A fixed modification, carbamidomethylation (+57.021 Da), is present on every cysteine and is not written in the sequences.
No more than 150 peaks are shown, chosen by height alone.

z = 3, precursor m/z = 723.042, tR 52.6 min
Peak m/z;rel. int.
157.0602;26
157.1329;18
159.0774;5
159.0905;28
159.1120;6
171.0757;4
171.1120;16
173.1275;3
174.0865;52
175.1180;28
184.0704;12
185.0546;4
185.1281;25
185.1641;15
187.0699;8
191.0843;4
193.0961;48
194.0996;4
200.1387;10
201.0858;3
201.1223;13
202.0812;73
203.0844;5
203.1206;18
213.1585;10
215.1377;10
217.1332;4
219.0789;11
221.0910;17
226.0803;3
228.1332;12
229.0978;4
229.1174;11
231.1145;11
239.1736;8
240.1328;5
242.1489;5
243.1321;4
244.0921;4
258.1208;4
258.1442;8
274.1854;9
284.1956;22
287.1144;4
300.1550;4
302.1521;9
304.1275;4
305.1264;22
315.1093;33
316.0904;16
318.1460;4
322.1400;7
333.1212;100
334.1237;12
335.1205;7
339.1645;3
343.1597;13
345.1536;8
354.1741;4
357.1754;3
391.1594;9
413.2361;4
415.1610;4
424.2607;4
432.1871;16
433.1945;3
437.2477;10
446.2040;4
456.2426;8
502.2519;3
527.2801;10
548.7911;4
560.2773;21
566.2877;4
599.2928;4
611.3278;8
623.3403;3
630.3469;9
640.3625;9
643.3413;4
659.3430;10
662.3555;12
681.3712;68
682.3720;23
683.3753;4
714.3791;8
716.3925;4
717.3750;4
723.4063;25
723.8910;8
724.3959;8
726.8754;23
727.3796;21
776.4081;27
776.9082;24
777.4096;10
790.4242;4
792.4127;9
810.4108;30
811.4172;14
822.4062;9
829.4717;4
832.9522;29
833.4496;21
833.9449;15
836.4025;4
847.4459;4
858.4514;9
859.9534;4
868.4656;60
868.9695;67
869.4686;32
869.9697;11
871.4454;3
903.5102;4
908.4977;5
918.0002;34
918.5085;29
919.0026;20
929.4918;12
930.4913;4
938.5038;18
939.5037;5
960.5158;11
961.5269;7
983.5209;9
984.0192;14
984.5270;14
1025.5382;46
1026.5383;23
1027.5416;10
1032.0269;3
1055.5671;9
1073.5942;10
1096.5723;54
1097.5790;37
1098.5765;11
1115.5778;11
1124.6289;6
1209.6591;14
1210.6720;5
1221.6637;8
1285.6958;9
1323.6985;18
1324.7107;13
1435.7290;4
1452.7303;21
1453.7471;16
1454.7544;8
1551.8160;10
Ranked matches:
* NSMVALVENLASKEPFYVR, 99%
Modified residues: none
Elemental formula: C97H155N25O29S
Calculated monoisotopic mass: 2166.1143 Da
Intensity explained: 75%
Bonds covered: 17 of 18
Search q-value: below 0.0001
Measured neutral mass: 2166.104 Da
Stretches of unproven order: N1-S2
Assigned peaks:
- int AL-CO, 157.13
- int AS, 159.08
- int VA, 171.11
- a2, 174.09
- y1, 175.12
- b2-H2O, 184.07
- b2-NH3, 185.05
- int AL, 185.13
- int LV-CO, 185.16
- int SM-CO, 191.08
- int NL-CO, 200.14
- int VE-CO, 201.12
- b2, 202.08
- b2 isotope, 203.08
- int MV-CO, 203.12
- int LV, 213.16
- int SM, 219.08
- int EN-H2O, 226.08
- int NL, 228.13
- int VE, 229.12
- int MV, 231.11
- int KE-H2O, 240.13
- int EN, 244.09
- int KE, 258.14
- y2, 274.19
- int VAL, 284.20
- int MVA, 302.15
- a3, 305.13
- b3-H2O, 315.11
- b3-NH3, 316.09
- int SMV, 318.15
- b3, 333.12
- b3 isotope, 334.12
- int ENL-H2O, 339.16
- int VEN, 343.16
- int ENL, 357.18
- int ALVE, 413.24
- b4-NH3, 415.16
- b4, 432.19
- b4 isotope, 433.19
- y3, 437.25
- int LVEN, 456.24
- y9++, 548.79
- y11++, 662.36
- y5, 681.37
- y5 isotope, 682.37
- y5 2nd isotope, 683.38
- precursor-NH3+++, 717.38
- y12++, 726.88
- y12++ isotope, 727.38
- y13++, 776.41
- y13++ isotope, 776.91
- y13++ 2nd isotope, 777.41
- b15++, 792.41
- y6, 810.41
- y6 isotope, 811.42
- y14++, 832.95
- y14++ isotope, 833.45
- y14++ 2nd isotope, 833.94
- y15-NH3++, 859.95
- y15++, 868.47
- y15++ isotope, 868.97
- y15++ 2nd isotope, 869.47
- y15++ 3rd isotope, 869.97
- y16++, 918.00
- y16++ isotope, 918.51
- y16++ 2nd isotope, 919.00
- y7, 938.50
- y7 isotope, 939.50
- y17++, 983.52
- y17++ isotope, 984.02
- y17++ 2nd isotope, 984.53
- y8, 1025.54
- y8 isotope, 1026.54
- y8 2nd isotope, 1027.54
- y9, 1096.57
- y9 isotope, 1097.58
- y9 2nd isotope, 1098.58
- y10, 1209.66
- y10 isotope, 1210.67
- y11, 1323.70
- y11 isotope, 1324.71
- y12-NH3, 1435.73
- y12, 1452.73
- y13, 1551.82

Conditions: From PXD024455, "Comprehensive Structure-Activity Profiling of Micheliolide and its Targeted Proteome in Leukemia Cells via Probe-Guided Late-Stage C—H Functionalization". Sample origin: Homo sapiens. Sample conditions: strain: M9-ENL1; material: cell lysate; extract: neutravidin pull-down with biotinylated micheliolide probe. Peptides were generated by digestion with trypsin. The mass spectrometer used was Q Exactive Plus, with HCD as the fragmentation method.